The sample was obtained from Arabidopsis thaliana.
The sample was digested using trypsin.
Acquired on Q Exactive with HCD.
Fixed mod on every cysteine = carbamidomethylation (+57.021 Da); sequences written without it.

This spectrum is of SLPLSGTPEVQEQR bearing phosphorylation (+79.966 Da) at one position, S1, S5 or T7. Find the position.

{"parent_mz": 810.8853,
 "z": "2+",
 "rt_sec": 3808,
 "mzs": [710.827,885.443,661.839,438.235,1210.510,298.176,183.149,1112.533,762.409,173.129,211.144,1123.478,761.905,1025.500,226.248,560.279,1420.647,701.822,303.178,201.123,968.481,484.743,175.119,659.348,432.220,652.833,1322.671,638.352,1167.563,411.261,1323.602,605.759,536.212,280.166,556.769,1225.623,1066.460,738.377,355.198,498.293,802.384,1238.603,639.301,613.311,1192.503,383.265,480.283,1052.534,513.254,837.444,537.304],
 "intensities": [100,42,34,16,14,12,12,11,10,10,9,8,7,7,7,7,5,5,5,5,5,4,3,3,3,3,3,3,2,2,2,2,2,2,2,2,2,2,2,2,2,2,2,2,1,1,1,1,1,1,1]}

The ion evidence from b5 at 498.293, y8 at 1066.460 and y9 at 1123.478 matches a modified T7 and not a modification on S5. A fit to b3 at 298.176, y12(2+) at 710.827 and y10 at 1210.510 is obtained with T7 and not with S1. Localized to T7: SLPLSGT(+79.97)PEVQEQR.

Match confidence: near certain
Assigned peaks: 175.119 [y1], 303.178 [y2], 432.220 [y3], 560.279 [y4], 659.348 [y5], 885.443 [y7], 1066.460 [y8], 1123.478 [y9], 1210.510 [y10], 605.759 [y10(2+)], 1323.602 [y11], 1420.647 [y12], 710.827 [y12(2+)], 201.123 [b2], 298.176 [b3], 411.261 [b4], 498.293 [b5], 968.481 [y8-H3PO4], 484.743 [y8-H3PO4(2+)], 1025.500 [y9-H3PO4], 513.254 [y9-H3PO4(2+)], 1112.533 [y10-H3PO4], 1192.503 [y10-H2O], 556.769 [y10-H3PO4(2+)], 1225.623 [y11-H3PO4], 613.311 [y11-H3PO4(2+)], 1322.671 [y12-H3PO4], 661.839 [y12-H3PO4(2+)], 701.822 [y12-H2O(2+)], 280.166 [b3-H2O], 480.283 [b5-H2O], 537.304 [b6-H2O], 638.352 [b7-H3PO4], 173.129 [a2], 383.265 [a4], 183.149 [internal LP-CO], 211.144 [internal LP], 355.198 [internal PLSG], 536.212 [internal PLSGT(+79.97)]